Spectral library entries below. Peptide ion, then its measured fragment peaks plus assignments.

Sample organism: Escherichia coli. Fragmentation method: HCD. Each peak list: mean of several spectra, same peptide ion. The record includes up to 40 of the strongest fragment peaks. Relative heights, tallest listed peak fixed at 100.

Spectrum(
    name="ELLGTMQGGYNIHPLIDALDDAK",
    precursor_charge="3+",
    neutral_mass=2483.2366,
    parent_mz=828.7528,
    mass=np.array([110.0698,129.1005,136.0740,147.1109,178.3243,183.1469,197.1259,215.1365,218.1473,225.1206,243.1311,254.1470,272.1576,333.1733,335.1318,361.1497,427.2506,448.2015,478.2588,496.2730,585.2699,632.3176,642.2892,698.3478,747.3428,765.3810,771.3579,836.4140,842.4007,853.4178,856.4259,856.9301,860.4260,911.9462,912.4400,1050.5382,1070.5592,1121.5767,1207.6154,1208.6138]),
    I=np.array([23,17,21,18,26,12,16,87,40,13,53,15,16,17,13,12,11,18,15,11,20,25,12,19,20,16,11,33,12,14,21,24,13,12,24,18,100,18,25,26]),
    ann=["imm H","y1-18","imm Y","y1","","","","a2","y2","b2-18","b2","internal LGT-18","internal LGT","y3","internal GYN","internal TMQ","","y4","","b5-18","","y6","","","y7","","","","","","y16^2","y16^2+i","y8","y17-17^2","y17-17^2+i","","y10","","y11","y11+i"]
)
Est. probability: 0.99

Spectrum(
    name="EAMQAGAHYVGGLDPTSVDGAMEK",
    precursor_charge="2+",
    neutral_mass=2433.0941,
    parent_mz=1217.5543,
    mass=np.array([201.0868,258.1447,261.0898,276.1552,301.7852,407.1955,460.1852,478.2322,531.2229,535.2541,650.2808,659.2809,742.3498,749.3491,768.3453,778.3308,796.3396,836.3791,931.4081,959.4038,1016.4692,1034.4816,1040.4613,1058.4711,1115.4905,1149.5071,1285.5967,1376.6354,1382.6133,1400.6268,1475.7015,1638.7676,1775.8184,1776.8226,1899.8444]),
    I=np.array([6,15,4,17,49,25,4,7,5,67,31,8,6,7,9,6,33,11,9,35,6,100,6,36,5,11,10,34,12,54,18,14,9,11,11]),
    ann=["b2","y2-18","internal ME","y2","","y3","b4","y4","b5","y5","y6","b7","","y7","a8","b8-18","b8","y8","a9","b9","y10-18","y10","b10-18","b10","b11","y11","b13","y14","b14-18","b14","y15","y16","y17","y17+i","b19"]
)
Est. probability: 0.99

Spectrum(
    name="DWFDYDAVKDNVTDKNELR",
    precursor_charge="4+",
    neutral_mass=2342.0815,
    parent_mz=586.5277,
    mass=np.array([170.0602,175.1192,185.1649,187.0713,187.0868,199.1805,213.1597,217.0978,227.1754,235.1073,251.1025,256.1081,263.1025,274.1187,284.1028,286.1396,288.2031,302.1138,317.2185,350.1347,394.1244,531.2893,593.9671,602.3015,632.3091,659.3874,666.3499,681.3326,715.8838,751.4027,757.4902,774.4113,808.9158,875.4590,886.5267,890.4480,947.9610,1072.5881,1088.5693,1203.5973]),
    I=np.array([10,21,9,9,23,12,10,13,20,20,23,12,24,100,22,9,25,27,9,10,10,18,15,9,13,23,31,17,16,21,14,18,26,30,13,21,15,22,10,16]),
    ann=["","y1","","internal DA","","","","","","internal FD-28","","","internal FD","a2","b2-18","internal DAV","y2","b2","","internal YDA","internal DYD","y4","y15^3","y10^2","y16^3","y5","y11^2","y17^3","y12^2","y13^2","","y6","y14^2","y7","","y15^2","y16^2","","y9","y10"]
)
Est. probability: 0.99

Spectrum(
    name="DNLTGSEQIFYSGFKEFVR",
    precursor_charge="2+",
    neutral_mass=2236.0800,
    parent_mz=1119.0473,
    mass=np.array([175.1192,230.0773,244.1660,315.1669,343.1616,421.2562,426.1994,444.2100,483.2204,503.2103,550.3002,678.3947,699.2961,825.4422,828.3425,845.3654,882.4857,897.4471,941.4323,947.9729,958.4505,969.5172,1004.5071,1055.5758,1056.5634,1061.5267,1101.5558,1102.5363,1110.0502,1110.5510,1113.5653,1132.5804,1202.5974,1279.6497,1392.7325,1520.7936,1649.8329,1736.8582,1793.8947,1894.9429]),
    I=np.array([29,73,15,8,27,16,8,18,10,9,13,10,9,10,8,11,25,12,8,15,12,48,9,44,9,8,13,8,11,19,20,54,9,100,38,28,16,12,30,15]),
    ann=["y1","b2","","a3","b3","y3","b4-18","b4","b5-18","","y4","y5","b7-18","","b8-17","b8","y7","y15^2","","y16^2","b9","y8","y17^2","","","y18^2","","","precursor-18^2","precursor-18^2+i","","y9","","y10","y11","y12","y13","y14","y15","y16"]
)
Est. probability: 0.99